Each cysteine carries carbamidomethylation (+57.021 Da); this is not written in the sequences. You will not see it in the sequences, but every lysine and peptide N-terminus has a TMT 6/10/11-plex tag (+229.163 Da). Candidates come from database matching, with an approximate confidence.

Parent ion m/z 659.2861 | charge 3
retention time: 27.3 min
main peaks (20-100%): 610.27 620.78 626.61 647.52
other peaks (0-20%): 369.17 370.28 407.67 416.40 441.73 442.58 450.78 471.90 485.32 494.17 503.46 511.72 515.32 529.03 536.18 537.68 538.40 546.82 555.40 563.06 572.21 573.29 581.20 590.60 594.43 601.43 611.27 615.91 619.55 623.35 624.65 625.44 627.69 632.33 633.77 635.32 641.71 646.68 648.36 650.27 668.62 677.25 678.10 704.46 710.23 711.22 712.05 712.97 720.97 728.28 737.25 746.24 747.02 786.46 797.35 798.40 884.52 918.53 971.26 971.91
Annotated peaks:
369.17,y3
536.18,y4
623.35,y5
710.23,y6
797.35,y7
884.52,y8
647.52,b5
918.53,b8
485.32,b3-H2O
572.21,b4-H2O
494.17,b9-H2O^2
581.20,b11-H2O^2
668.62,b13-H2O^2
648.36,b5 isotope
798.40,y7 isotope
Peptide candidates: {"ASDSGPSSSSSSSSS[Phospho]PPR": 0.95}
Theoretical neutral mass: 1974.8371 Da
Mass error: -0.3 ppm
Bonds covered: 8 of 17
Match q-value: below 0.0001
Protein match: Drebrin (Dbn1, Q9QXS6)
Position in protein: 330-347
Taxon: Mus musculus

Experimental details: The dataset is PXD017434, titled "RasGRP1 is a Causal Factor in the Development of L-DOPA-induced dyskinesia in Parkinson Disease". Sample from Mus musculus. Striatum lysed in RIPA, acetone precipitated, reduced/alkylated, trypsin digested, TMT labelled and pooled; phosphopeptides enriched with Fe-NTA; nanoLC on PepMap C18 (240 min gradient), Orbitrap Fusion SPS-MS3. Recorded for this sample: material: striatum; treatment: L-DOPA; extract: phosphopeptide enrichment (Fe-NTA). Digested with trypsin. The instrument in this experiment was Orbitrap Fusion; ions were fragmented by CID. MS2 resolution: low (0.5 m/z tolerance).